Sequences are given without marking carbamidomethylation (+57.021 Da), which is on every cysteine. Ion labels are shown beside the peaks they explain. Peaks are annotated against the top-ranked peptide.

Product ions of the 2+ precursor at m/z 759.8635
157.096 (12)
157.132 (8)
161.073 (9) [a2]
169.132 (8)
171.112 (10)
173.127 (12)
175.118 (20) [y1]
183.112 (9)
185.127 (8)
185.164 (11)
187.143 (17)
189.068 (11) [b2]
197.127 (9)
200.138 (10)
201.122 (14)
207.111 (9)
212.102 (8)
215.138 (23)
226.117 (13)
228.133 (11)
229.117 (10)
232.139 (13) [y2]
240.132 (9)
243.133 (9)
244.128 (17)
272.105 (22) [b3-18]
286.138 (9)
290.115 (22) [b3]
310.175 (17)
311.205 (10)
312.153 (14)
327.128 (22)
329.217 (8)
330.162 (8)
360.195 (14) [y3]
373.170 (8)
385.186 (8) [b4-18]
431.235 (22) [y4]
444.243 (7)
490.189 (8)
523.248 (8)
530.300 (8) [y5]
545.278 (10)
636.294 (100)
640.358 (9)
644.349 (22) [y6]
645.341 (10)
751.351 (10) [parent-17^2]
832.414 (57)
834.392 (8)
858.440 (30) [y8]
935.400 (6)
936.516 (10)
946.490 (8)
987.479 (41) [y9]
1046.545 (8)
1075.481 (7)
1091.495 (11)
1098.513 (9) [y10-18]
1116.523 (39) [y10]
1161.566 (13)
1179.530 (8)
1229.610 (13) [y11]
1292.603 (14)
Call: GMTLEEVDNVAQGR, probability 0.99
Modifications: none
Formula: C61H103N19O24S
Matched intensity: 33%
Bond coverage: 11 of 13
Neutral mass: 1517.712 Da
Apparently also in the isolation window: VGSIDTLPVPNDYK [z=2] - b2 157.096, b3 244.128, y2 310.175, y5 636.294, y7 832.414, y9 1046.545, y10 1161.566

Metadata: Digestion protease: trypsin. Instrument: Q Exactive.